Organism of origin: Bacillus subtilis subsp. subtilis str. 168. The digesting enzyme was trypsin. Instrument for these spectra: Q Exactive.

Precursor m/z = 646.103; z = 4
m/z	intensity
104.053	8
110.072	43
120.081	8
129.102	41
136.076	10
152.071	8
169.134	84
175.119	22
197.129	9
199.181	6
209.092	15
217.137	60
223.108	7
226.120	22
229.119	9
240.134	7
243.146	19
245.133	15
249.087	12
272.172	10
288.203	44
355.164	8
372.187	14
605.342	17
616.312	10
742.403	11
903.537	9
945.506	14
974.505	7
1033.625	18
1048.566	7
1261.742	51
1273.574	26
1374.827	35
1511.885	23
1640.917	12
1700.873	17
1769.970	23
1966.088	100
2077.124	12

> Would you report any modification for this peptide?
No.

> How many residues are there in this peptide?
21 residues in total.

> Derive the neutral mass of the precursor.
2580.383 Da, from (m/z − 1.00728) × 4.

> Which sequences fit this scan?
LMNKEPVEEHIVELPHRIELR 99%

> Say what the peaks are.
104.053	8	imm. M
110.072	43	imm. H
120.081	8	?
129.102	41	?
136.076	10	?
152.071	8	?
169.134	84	internal PV-CO
175.119	22	y(1)
197.129	9	internal PV
199.181	6	?
209.092	15	?
217.137	60	a(2)
223.108	7	?
226.120	22	?
229.119	9	internal VE
240.134	7	?
243.146	19	internal NK
245.133	15	b(2)
249.087	12	?
272.172	10	?
288.203	44	y(2)
355.164	8	?
372.187	14	internal NKE
605.342	17	?
616.312	10	b(5)
742.403	11	?
903.537	9	?
945.506	14	?
974.505	7	?
1033.625	18	y(8)
1048.566	7	?
1261.742	51	y(10)
1273.574	26	?
1374.827	35	y(11)
1511.885	23	y(12)
1640.917	12	y(13)
1700.873	17	?
1769.970	23	y(14)
1966.088	100	y(16)
2077.124	12	y(17)-H2O

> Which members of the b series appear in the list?
b2 and b5.

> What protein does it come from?
Catabolite control protein A (ccpA, P25144), residues 309 to 329.